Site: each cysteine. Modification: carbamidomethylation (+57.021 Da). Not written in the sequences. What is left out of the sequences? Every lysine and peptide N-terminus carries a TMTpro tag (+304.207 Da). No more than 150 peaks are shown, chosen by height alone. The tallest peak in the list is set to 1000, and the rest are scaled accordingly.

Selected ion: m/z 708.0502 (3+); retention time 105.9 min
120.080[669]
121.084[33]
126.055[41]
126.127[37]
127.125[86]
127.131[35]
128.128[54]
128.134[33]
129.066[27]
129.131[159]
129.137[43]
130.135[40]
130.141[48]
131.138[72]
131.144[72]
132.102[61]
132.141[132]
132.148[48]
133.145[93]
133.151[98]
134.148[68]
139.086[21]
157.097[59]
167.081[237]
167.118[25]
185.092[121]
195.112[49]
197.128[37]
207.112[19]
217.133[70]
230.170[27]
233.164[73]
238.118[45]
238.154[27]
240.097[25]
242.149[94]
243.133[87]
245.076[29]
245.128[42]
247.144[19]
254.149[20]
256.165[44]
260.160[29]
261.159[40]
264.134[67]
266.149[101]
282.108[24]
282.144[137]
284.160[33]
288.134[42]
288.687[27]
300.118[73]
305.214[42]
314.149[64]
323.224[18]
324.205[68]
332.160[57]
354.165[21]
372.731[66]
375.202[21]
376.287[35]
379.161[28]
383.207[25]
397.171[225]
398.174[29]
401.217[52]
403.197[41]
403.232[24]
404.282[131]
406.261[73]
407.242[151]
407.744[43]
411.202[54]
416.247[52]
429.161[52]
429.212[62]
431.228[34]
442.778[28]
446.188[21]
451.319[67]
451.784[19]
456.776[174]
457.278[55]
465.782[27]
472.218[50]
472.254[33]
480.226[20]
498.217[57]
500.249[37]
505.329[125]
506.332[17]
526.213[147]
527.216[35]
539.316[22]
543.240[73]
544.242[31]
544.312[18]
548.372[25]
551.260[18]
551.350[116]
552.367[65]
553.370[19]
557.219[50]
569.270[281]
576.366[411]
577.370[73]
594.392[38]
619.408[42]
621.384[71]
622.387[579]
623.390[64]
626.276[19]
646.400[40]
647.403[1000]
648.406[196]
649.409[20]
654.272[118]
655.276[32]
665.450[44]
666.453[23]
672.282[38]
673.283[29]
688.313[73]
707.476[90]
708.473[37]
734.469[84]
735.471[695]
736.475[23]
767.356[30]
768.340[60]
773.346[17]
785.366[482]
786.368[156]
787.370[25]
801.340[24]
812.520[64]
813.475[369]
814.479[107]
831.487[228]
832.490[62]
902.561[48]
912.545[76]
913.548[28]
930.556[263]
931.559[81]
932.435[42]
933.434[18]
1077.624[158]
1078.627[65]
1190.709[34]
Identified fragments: 260.160 y2 +QL | 688.313 y6 | 785.366 y7 +P | 932.435 y8 +F | 406.261 b1 +T | 505.329 b2 +V | 576.366 b3 +A | 647.403 b4 +A | 831.487 b6 +PS | 930.556 b7 +V | 1077.624 b8 +F | 1190.709 b9 +I | 242.149 y2-H2O | 243.133 y2-NH3 | 767.356 y7-H2O | 768.340 y7-NH3 | 813.475 b6-H2O | 912.545 b7-H2O | 548.372 a3 | 619.408 a4 | 902.561 a7 | 157.097 int(PS-CO) | 167.081 int(PS-H2O) | 167.118 int(PP-CO) | 185.092 int(PS) | 195.112 int(PP) | 217.133 int(FP-CO) | 233.164 int(FI-CO) | 245.076 int(DE) | 245.128 int(FP) | 247.144 int(VF) | 261.159 int(FI) | 264.134 int(PPS-H2O) | 266.149 int(PSV-H2O) | 282.108 int(PSD-H2O) | 282.144 int(PPS) | 284.160 int(PSV) | 300.118 int(PSD) | 397.171 int(PPSD) | 429.161 int(PSDE) | 429.212 int(FPPS) | 431.228 int(PSVF) | 526.213 int(PPSDE) | 544.312 int(PSVFI) | 557.219 int(PSDEQ) | 654.272 int(PPSDEQ) | 120.080 imm(F) | 305.214 intact tag | 126.127 reporter | 127.125 reporter | 127.131 reporter | 128.128 reporter | 128.134 reporter | 129.131 reporter | 129.137 reporter | 130.135 reporter | 130.141 reporter | 131.138 reporter | 131.144 reporter | 132.141 reporter | 132.148 reporter | 133.145 reporter | 133.151 reporter | 134.148 reporter | 121.084 imm(F) 13C | 398.174 int(PPSD) 13C | 506.332 b2 13C | 527.216 int(PPSDE) 13C | 577.370 b3 13C | 648.406 b4 13C | 649.409 b4 13C2 | 655.276 int(PPSDEQ) 13C | 786.368 y7 13C | 787.370 y7 13C2 | 814.479 b6-H2O 13C | 832.490 b6 13C | 913.548 b7-H2O 13C | 931.559 b7 13C | 933.434 y8 13C | 1078.627 b8 13C
Best match: TVAAPSVFIFPPSDEQL - confident
Molecular formula: C93[13C]7H153N19[15N]2O29; Calculated monoisotopic mass: 2121.1319 Da; Error: -1.5 ppm; Share of listed intensity explained: 65%; Bond coverage: 11 of 16; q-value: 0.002; Measured neutral mass: 2121.129 Da

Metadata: The material is from Homo sapiens. The protein sample was treated with trypsin for digestion. Fragmentation by HCD; spectra measured on Orbitrap Exploris 480.